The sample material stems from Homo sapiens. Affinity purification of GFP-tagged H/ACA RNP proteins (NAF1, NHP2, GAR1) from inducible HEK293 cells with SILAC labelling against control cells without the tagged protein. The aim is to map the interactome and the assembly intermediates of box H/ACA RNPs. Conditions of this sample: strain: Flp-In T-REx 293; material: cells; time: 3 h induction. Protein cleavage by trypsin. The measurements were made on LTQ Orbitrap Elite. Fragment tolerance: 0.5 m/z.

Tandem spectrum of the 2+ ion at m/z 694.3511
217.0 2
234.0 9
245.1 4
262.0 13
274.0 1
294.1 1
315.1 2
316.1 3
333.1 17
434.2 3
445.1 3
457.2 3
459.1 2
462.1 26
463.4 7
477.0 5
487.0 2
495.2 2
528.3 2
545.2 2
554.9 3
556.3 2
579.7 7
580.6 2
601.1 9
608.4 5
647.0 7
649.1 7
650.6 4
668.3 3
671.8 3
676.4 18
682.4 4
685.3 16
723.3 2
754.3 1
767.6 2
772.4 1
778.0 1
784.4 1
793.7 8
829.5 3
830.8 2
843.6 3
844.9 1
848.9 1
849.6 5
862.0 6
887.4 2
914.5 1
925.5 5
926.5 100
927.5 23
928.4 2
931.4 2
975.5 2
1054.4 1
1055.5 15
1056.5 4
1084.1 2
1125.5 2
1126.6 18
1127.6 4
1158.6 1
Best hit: NFAEPGSEVYLR[+6.0201]
Confidence: secure
Elemental formula: C56[13C]6H92N16O20; Calculated mass: 1386.6875 Da; Precursor error: +0.1 ppm; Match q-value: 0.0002; From protein: Glycogen debranching enzyme (AGL, P35573); Organism: Homo sapiens; Neutral mass: 1386.688 Da; Stretches of unproven order: N1-F2, G6-E8, Y10-R12
Fragment assignments: 457.2 is y3, 556.3 is y4, 829.5 is y7, 926.5 is y8, 1055.5 is y9, 1126.6 is y10, 262.0 is b2, 333.1 is b3, 462.1 is b4, 931.4 is b9, 668.3 is y5-NH3, 245.1 is b2-NH3, 315.1 is b3-H2O, 316.1 is b3-NH3, 445.1 is b4-NH3, 234.0 is a2, 434.2 is a4, 927.5 is y8 13C, 1056.5 is y9 13C, 1127.6 is y10 13C